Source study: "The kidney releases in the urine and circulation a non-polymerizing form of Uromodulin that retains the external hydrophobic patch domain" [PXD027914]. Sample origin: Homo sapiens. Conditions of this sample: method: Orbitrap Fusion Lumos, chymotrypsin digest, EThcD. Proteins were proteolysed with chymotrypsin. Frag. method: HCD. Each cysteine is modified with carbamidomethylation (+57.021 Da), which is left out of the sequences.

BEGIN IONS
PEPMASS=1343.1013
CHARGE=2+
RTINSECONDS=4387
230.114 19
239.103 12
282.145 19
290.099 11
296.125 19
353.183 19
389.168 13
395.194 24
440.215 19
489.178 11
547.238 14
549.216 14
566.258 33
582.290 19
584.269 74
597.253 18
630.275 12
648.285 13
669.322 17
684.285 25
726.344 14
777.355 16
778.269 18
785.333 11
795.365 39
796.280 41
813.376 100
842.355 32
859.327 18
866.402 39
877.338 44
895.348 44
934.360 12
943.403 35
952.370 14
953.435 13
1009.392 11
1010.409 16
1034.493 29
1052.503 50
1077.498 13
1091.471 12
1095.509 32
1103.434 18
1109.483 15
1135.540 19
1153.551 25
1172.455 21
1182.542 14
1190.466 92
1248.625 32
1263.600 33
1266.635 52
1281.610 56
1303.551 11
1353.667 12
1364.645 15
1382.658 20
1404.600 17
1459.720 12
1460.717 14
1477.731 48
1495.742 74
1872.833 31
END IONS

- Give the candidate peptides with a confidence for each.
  {"TQPPSASGSPGQSVTISCTGTSSDVGGY": "near certain, 99%"}

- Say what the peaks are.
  {"813.376": "b9", "1190.466": "y12", "1495.742": "b16", "1281.610": "b14", "1477.731": "b16-H2O", "795.365": "b9-H2O", "943.403": "y10", "1263.600": "b14-H2O", "1095.509": "b12", "842.355": "y9", "1872.833": "y19", "684.285": "y7", "395.194": "y4", "1172.455": "y12-H2O", "1382.658": "b15", "582.290": "b6", "296.125": "y3", "440.215": "PPSAS internal", "282.145": "PPS internal", "230.114": "b2", "353.183": "PPSA internal", "1103.434": "y11", "597.253": "y6", "1404.600": "y14", "669.322": "b7", "1364.645": "b15-H2O", "726.344": "b8", "1182.542": "b13", "389.168": "SSDV internal", "1077.498": "b12-H2O", "239.103": "y2", "785.333": "y8", "290.099": "SSD internal", "1303.551": "y13"}